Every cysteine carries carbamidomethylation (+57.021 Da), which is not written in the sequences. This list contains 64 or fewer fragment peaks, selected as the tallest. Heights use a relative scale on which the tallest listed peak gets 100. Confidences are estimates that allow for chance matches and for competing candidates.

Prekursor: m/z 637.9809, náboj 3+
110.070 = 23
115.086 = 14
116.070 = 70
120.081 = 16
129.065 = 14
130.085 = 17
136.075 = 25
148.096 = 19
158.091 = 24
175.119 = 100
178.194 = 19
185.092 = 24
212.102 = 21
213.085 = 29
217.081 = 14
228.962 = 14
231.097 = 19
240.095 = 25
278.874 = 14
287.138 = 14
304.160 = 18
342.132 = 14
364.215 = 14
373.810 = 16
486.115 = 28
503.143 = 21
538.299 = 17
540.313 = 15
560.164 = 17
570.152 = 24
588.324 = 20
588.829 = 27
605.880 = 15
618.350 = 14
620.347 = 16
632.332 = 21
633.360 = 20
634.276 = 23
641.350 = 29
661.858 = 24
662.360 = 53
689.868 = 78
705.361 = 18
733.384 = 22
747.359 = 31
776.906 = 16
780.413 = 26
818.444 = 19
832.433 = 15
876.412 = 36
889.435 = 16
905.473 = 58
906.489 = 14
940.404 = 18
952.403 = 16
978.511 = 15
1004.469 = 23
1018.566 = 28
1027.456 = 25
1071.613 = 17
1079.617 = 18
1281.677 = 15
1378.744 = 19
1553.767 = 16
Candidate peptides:
#1 [Dimethyl]-DSESSPSDFSVSLK[Dimethyl]ASGR [40%]
Neutral mass: 1910.921 Da
Fragment annotation: a1 at 116.070, immonium F at 120.081, y1-17 at 158.091, y1 at 175.119, b2-18 at 213.085, b2 at 231.097, b3-18 at 342.132, y10(2+) at 540.313, y12-18(2+) at 632.332, y13(2+) at 689.868, y14(2+) at 733.384, y15(2+) at 776.906, y10 at 1079.617, y12 at 1281.677

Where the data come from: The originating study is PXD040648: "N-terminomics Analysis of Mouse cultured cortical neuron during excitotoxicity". Organism of origin: Mus musculus. Recorded for this sample: strain: C57BL/6; material: primary cortical neurons (embryonic, 7 days in vitro); medium: neurobasal medium with B27; extract: N-terminal peptide enrichment (TAILS); fraction: fraction 1. Proteins were digested with trypsin. Spectra were recorded on LTQ Orbitrap using HCD fragmentation.